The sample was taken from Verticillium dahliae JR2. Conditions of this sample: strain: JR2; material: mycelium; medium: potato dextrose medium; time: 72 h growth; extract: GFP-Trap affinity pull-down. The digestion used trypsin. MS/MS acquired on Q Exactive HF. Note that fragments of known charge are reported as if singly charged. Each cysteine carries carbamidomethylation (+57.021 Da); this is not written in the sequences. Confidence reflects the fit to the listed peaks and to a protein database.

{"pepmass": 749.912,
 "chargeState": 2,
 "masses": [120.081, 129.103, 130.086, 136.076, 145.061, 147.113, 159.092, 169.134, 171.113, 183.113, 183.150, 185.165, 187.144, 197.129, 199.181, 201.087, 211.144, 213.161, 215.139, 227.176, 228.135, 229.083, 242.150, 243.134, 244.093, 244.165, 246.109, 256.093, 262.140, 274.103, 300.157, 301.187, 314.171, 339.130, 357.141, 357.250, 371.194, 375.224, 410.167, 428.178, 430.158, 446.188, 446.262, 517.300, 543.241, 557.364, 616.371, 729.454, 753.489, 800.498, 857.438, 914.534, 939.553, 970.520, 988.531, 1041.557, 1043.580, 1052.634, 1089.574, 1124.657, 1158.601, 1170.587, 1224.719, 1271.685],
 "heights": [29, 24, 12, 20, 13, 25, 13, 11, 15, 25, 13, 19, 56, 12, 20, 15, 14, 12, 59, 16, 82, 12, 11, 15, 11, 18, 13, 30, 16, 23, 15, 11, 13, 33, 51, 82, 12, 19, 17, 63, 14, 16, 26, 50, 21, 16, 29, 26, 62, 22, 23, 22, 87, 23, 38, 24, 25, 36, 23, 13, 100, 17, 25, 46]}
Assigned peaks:
- y1 +K, 147.113
- y2 +D, 262.140
- y3 +L, 375.224
- y4 +A, 446.262
- y5 +A, 517.300
- y6 +V, 616.371
- y7 +L, 729.454
- y8 +A, 800.498
- y9 +N, 914.534
- y10 +E, 1043.580
- y11 +D, 1158.601
- y12 +I, 1271.685
- b3 +GAV, 228.135
- y1-H2O, 129.103
- y1-NH3, 130.086
- int(VAA), 242.150
- int(ALD), 300.157
- int(AALD), 371.194
- int(DENA), 430.158
Top hit: GAVIDENALVAALDK
Reliability: almost certain, 99%
Formula: C65H111N17O23
Share of listed intensity explained: 33%
Backbone bonds with an ion: 12 of 14
Protein match: Glyoxylate reductase (BJF96_g5167, A0A2J8F7M6)
Position in protein: 263-277
Measured neutral mass: 1497.809 Da